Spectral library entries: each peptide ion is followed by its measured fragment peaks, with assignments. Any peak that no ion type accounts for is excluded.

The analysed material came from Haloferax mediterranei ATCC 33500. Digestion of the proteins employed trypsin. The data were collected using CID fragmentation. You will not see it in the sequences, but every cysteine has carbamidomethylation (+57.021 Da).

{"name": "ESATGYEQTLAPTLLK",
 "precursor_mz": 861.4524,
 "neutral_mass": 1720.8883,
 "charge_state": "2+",
 "peak_list": {"70.06": [18, "imm(P)"],"130.09": [16, "y1-NH3"],"136.08": [31, "imm(Y)"],"147.11": [28, "y1"],"169.10": [18, "internal-AP"],"187.14": [26, "internal-TL-CO"],"215.14": [17, "internal-TL"],"221.09": [19, "internal-GY"],"260.12": [20, "a3"],"270.11": [19, "b3-H2O"],"288.12": [39, "b3"],"371.15": [29, "b4-H2O"],"373.29": [21, "y3"],"389.16": [18, "b4"],"446.19": [18, "b5"],"571.38": [100, "y5"],"591.24": [40, "b6-H2O"],"642.41": [81, "y6"],"755.50": [29, "y7"],"852.94": [22, "parent-NH3++"],"856.54": [26, "y8"],"984.60": [52, "y9"],"1113.66": [41, "y10"],"1151.51": [25, "b11"],"1276.71": [24, "y11"],"1333.72": [21, "y12"]}}
How sure: confident

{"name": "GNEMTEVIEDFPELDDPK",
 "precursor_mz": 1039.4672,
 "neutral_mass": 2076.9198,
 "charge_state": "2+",
 "peak_list": {"74.06": [7, "imm(T)"],"86.10": [19, "imm(L/I)"],"102.05": [8, "imm(E)"],"172.07": [9, "b2"],"231.10": [12, "internal-TE"],"244.17": [100, "y2"],"261.09": [21, "internal-EM"],"284.09": [9, "b3-NH3"],"301.11": [34, "b3"],"415.12": [23, "b4-NH3"],"455.21": [9, "internal-PELD"],"474.22": [27, "y4"],"533.20": [31, "b5"],"570.24": [17, "internal-PELDD"],"587.30": [12, "y5"],"644.23": [16, "b6-H2O"],"645.21": [9, "b6-NH3"],"662.24": [13, "b6"],"743.30": [13, "b7-H2O"],"744.28": [29, "b7-NH3"],"761.31": [60, "b7"],"813.40": [47, "y7"],"815.39": [13, "y14-NH3++"],"856.38": [11, "b8-H2O"],"857.37": [20, "b8-NH3"],"874.39": [48, "b8"],"960.47": [24, "y8"],"1003.43": [13, "b9"],"1030.97": [13, "parent-NH3++"],"1075.49": [40, "y9"],"1118.46": [9, "b10"],"1204.53": [55, "y10"],"1265.54": [10, "b11"],"1317.61": [60, "y11"],"1416.68": [25, "y12"],"1545.73": [10, "y13"],"1646.76": [16, "y14"]}}
How sure: confident

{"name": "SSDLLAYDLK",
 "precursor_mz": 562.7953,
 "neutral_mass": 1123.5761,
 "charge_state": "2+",
 "peak_list": {"60.04": [24, "a1"],"86.09": [32, "imm(L/I)"],"147.07": [51, "a2"],"157.06": [16, "b2-H2O"],"175.07": [44, "b2"],"227.17": [9, "internal-LL"],"260.20": [30, "y2"],"272.09": [25, "b3-H2O"],"290.10": [92, "b3"],"385.17": [13, "b4-H2O"],"403.18": [17, "b4"],"413.24": [6, "internal-DLLA"],"418.24": [8, "y7++"],"498.26": [8, "b5-H2O"],"516.26": [14, "b5"],"538.29": [23, "y4"],"554.28": [41, "parent-NH3++"],"569.28": [7, "b6-H2O"],"587.29": [11, "b6"],"609.32": [100, "y5"],"722.40": [70, "y6"],"835.48": [30, "y7"],"950.52": [33, "y8"]}}
How sure: confident

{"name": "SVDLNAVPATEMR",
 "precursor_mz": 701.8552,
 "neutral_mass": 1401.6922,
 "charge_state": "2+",
 "peak_list": {"159.11": [16, "a2"],"171.11": [7, "internal-AV"],"175.12": [8, "y1"],"187.11": [37, "b2"],"228.13": [9, "internal-LN"],"284.13": [8, "b3-H2O"],"299.17": [8, "internal-LNA"],"302.13": [38, "b3"],"529.25": [11, "b5"],"536.25": [8, "y4"],"582.28": [38, "b6-H2O"],"583.26": [15, "b6-NH3"],"600.30": [20, "b6"],"681.36": [7, "b7-H2O"],"682.34": [18, "b7-NH3"],"704.34": [100, "y6"],"803.41": [30, "y7"],"874.44": [28, "y8"],"988.49": [25, "y9"],"1216.60": [11, "y11"]}}
How sure: confident

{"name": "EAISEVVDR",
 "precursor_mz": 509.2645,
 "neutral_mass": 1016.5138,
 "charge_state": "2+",
 "peak_list": {"72.08": [6, "imm(V)"],"84.04": [24, "imm(E-H2O)"],"86.10": [100, "imm(L/I)"],"173.09": [28, "a2"],"175.12": [21, "y1"],"183.07": [7, "b2-H2O"],"185.13": [12, "internal-AI"],"199.07": [20, "internal-SE-H2O"],"201.09": [22, "b2"],"217.08": [26, "internal-SE"],"273.12": [6, "y2-NH3"],"290.15": [23, "y2"],"296.16": [21, "b3-H2O"],"314.17": [16, "b3"],"352.68": [8, "y6++"],"389.21": [26, "y3"],"470.27": [15, "y4-H2O"],"488.28": [53, "y4"],"617.33": [12, "y5"],"704.36": [66, "y6"],"817.44": [23, "y7"],"825.39": [5, "b8-H2O"]}}
How sure: confident

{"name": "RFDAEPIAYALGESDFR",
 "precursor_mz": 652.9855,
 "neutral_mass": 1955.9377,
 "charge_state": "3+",
 "peak_list": {"70.06": [30, "imm(P)"],"86.10": [78, "imm(L/I)"],"136.07": [100, "imm(Y)"],"235.11": [20, "internal-AY"],"322.19": [10, "y2"],"349.66": [10, "b6-H2O++"],"412.20": [10, "y7++"],"415.21": [11, "b7++"],"450.73": [31, "b8++"],"524.25": [22, "y4"],"567.78": [32, "b10++"],"619.29": [11, "b5"],"710.31": [88, "y6"],"823.39": [31, "y7"],"829.42": [16, "b7"],"894.44": [14, "y8"],"900.46": [50, "b8"],"1063.51": [12, "b9"],"1134.56": [11, "b10"]}}
How sure: confident